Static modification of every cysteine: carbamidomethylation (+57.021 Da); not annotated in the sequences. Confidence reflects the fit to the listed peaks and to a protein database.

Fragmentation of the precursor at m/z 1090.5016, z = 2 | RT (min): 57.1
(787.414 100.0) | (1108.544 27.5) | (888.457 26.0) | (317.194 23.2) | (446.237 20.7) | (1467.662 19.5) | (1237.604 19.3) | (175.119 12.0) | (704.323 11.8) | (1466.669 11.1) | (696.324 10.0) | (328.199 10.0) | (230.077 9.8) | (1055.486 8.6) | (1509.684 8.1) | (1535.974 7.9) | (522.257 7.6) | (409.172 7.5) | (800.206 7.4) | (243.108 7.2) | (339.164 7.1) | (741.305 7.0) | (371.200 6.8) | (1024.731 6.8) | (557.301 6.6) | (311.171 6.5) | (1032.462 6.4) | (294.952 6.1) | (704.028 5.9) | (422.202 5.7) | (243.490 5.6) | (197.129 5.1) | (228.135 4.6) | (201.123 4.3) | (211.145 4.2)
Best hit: GANLEEVNDEGYTPLMEAAR selected as M+1, 0.90
Mods: none
Formula: C91H143N25O35S
Cleavages seen: 9 of 19
Source protein: Ankyrin repeat and KH domain-containing protein 1 (ANKHD1, Q8IWZ3)
Organism: Homo sapiens
Measured neutral mass: 2178.989 Da (M+1 peak)
Peak identities:
y1: 175.119
PL internal: 211.145
NL internal: 228.135
ND internal: 230.077
b3: 243.108
y3: 317.194
b4-NH3: 339.164
y4: 446.237
b7-NH3: 696.324
y7: 787.414
y8: 888.457
y10: 1108.544
y11: 1237.604
y13: 1466.669
y13+i: 1467.662

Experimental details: Sample source (organism): Homo sapiens. Peptides were produced with trypsin as the protease. Tandem mass spectra were obtained by HCD.